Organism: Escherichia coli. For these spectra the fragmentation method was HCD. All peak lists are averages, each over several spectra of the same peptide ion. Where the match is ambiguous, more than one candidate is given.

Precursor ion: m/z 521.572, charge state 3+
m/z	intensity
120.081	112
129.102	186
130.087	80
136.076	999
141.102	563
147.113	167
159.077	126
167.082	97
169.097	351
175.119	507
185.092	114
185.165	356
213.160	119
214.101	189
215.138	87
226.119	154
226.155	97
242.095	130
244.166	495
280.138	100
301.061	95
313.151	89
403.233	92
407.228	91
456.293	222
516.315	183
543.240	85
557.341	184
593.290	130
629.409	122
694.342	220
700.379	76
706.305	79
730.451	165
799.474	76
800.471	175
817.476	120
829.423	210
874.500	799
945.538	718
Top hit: DPTTQYYTGEYPK [99%]
Modifications: none
Chemical formula: C71H99N15O25
Matched intensity: 31%
Backbone bonds with an ion: 7 of 12
Fragment annotation: {"136.076": "immonium Y", "244.166": "y2", "694.342": "y6", "129.102": "y1-18", "147.113": "y1", "593.290": "y5", "185.092": "a2", "226.155": "y2-18", "407.228": "y3", "543.240": "b5", "130.087": "y1-17", "706.305": "b6"}